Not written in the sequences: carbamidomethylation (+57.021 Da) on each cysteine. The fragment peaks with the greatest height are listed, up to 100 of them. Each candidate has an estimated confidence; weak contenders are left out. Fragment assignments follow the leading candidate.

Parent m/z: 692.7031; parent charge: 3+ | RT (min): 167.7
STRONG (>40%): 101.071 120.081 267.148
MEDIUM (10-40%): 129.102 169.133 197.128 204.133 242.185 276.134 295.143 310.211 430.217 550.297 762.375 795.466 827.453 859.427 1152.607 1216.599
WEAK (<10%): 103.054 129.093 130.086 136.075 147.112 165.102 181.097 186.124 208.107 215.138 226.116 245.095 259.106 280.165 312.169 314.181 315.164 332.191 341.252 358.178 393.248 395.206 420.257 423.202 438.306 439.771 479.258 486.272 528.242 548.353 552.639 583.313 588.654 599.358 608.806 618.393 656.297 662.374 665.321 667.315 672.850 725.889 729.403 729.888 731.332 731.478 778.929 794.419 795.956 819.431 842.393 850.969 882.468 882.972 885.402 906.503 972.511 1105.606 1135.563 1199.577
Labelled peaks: 147.11 [y(1) +K], 204.13 [y(2) +G], 332.19 [y(3) +Q], 479.26 [y(4) +F], 550.30 [y(5) +A], 665.32 [y(6) +D], 762.38 [y(7) +P], 859.43 [y(8) +P], 430.22 [y(8)++], 972.51 [y(9) +L], 1216.60 [y(11) +PM(+15.99)], 608.81 [y(11)++], 672.85 [y(12)++ +K], 778.93 [y(14)++ +VL], 827.45 [y(15)++ +P], 295.14 [b(2) +FF], 423.20 [b(3) +Q], 129.10 [y(1)-H2O], 130.09 [y(1)-NH3], 186.12 [y(2)-H2O], 314.18 [y(3)-H2O], 315.16 [y(3)-NH3], 1152.61 [y(11)-CH4SO], 1199.58 [y(11)-NH3], 882.47 [y(16)-H2O++], 882.97 [y(16)-NH3++], 267.15 [a(2)], 395.21 [a(3)], 169.13 [int(PV-CO)], 197.13 [int(PV)], 226.12 [int(QP)], 242.19 [int(LK)], 245.10 [int(PM(+15.99))], 276.13 [int(FQ)], 310.21 [int(PVL)], 341.25 [int(VLK)], 358.18 [int(PM(+15.99)L)], 438.31 [int(PVLK)], 486.27 [int(LKPM(+15.99))], 528.24 [int(PPDAF)], 656.30 [int(PPDAFQ)], 101.07 [imm. Q], 120.08 [imm. F]
Call: FFQPVLKPM(+15.99)LPPDAFQGK - confident
PTMs: oxidation on M9 | Chemical formula: C100H150N22O24S | Calculated mass: 2075.0914 Da | Mass error: -1.9 ppm | From protein: 2,4-dienoyl-CoA reductase [(3E)-enoyl-CoA-producing], mitochondrial (Decr1, Q9CQ62) | Location: 43-60 | Taxon: Mus musculus | Observed mass: 2075.087 Da

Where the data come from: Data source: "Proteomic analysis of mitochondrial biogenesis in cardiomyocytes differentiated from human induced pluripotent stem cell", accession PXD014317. The study covers Homo sapiens and Mus musculus. Recorded for this sample: material: heart; time: adult (90 days); extract: mitochondria-enriched protein extract. Peptides were generated by digestion with trypsin. The measurements were made on Q Exactive.